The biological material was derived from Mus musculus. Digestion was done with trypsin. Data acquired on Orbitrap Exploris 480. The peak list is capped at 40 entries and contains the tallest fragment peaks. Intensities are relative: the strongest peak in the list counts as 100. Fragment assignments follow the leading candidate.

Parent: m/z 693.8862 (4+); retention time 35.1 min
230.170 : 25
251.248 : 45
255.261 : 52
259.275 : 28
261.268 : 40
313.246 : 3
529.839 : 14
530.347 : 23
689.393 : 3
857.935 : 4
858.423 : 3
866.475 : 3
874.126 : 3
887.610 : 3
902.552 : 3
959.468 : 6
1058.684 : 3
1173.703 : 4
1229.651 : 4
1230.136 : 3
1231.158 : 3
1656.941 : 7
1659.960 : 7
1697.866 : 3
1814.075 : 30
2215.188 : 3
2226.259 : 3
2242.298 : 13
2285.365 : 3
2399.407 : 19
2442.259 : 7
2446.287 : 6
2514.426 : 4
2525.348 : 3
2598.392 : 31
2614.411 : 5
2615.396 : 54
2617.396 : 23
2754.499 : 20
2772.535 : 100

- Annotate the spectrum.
  230.170,whole tag
529.839,y6++
530.347,y3
689.393,precursor-H2O++++
857.935,b11++
887.610,y4
959.468,b6
1058.684,y6
1173.703,y7
1697.866,b11-NH3
1814.075,y11
2285.365,y13
2399.407,y14
2514.426,y15
2772.535,precursor

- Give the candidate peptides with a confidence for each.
  EEDNNK[+229.1629]PGK[+229.1629]EDGNK[+229.1629]PGK[+229.1629]
Assignment confidence: 99%